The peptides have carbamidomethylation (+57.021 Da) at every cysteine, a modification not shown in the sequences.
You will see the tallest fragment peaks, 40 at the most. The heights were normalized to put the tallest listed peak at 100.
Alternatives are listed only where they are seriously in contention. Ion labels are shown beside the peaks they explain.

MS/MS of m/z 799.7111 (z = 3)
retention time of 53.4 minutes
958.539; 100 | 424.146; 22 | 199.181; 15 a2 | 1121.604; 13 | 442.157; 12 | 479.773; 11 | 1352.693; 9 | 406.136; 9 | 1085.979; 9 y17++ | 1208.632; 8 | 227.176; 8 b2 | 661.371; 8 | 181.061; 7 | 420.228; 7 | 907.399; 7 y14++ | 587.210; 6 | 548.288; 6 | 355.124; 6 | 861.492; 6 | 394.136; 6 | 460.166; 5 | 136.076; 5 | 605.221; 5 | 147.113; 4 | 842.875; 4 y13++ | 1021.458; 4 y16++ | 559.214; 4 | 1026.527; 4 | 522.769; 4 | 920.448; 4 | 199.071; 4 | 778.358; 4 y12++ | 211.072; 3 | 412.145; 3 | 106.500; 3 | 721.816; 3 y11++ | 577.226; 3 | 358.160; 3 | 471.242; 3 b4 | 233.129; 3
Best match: LLEDLEELDW[+31.9898]SESIKDM[+15.9949]QR
Confidence: 35%
Alternatives: none found
Neutral mass: 2396.111 Da

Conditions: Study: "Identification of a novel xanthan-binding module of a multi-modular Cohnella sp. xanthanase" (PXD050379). The sample originates from Cohnella sp. Experimental condition: strain: 56 VKM B-36720; genome: JAZDQE000000000; material: culture supernatant (secretome); extract: in-gel tryptic digest. Cleavage enzyme: trypsin. Setup: Q Exactive HF, HCD.